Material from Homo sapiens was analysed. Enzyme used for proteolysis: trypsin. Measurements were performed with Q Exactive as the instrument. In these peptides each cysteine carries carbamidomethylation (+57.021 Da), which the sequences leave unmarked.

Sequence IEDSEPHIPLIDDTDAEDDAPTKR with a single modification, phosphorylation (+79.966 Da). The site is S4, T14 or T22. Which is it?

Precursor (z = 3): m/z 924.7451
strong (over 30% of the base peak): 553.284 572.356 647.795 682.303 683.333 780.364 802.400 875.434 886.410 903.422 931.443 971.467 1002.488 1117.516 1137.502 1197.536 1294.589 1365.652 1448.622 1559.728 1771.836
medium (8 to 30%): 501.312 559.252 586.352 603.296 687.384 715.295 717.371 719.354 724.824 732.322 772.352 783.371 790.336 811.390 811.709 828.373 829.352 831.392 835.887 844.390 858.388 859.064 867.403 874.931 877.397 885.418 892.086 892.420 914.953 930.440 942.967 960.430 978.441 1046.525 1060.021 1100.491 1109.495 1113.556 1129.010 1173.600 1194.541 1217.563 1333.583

Modification at S4 explains y16^2 at 886.410, y13 at 1448.622 and y16 at 1771.836; modification at T14 does not. Localization to S4 is in line with y16^2 at 886.410, y8 at 931.443 and y13 at 1448.622; localization to T22 is not. The answer is S4, corresponding to IEDS[Phospho]EPHIPLIDDTDAEDDAPTKR.

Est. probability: 0.99
Annotated peaks: y4 at 501.312, y5 at 572.356, y6 at 687.384, y7 at 802.400, y8 at 931.443, y9 at 1002.488, y10 at 1117.516, y10^2 at 559.252, y12 at 1333.583, y13 at 1448.622, y13^2 at 724.824, y16 at 1771.836, y16^2 at 886.410, y17^2 at 942.967, y19^2 at 1060.021, b14^2 at 828.373, y10-NH3 at 1100.491, y14-H2O^2 at 772.352, b7-H3PO4 at 790.336, b8-H3PO4 at 903.422, b10-H3PO4 at 1113.556, precursor-H3PO4^3 at 892.086, precursor-H3PO4^3 M+1 at 892.420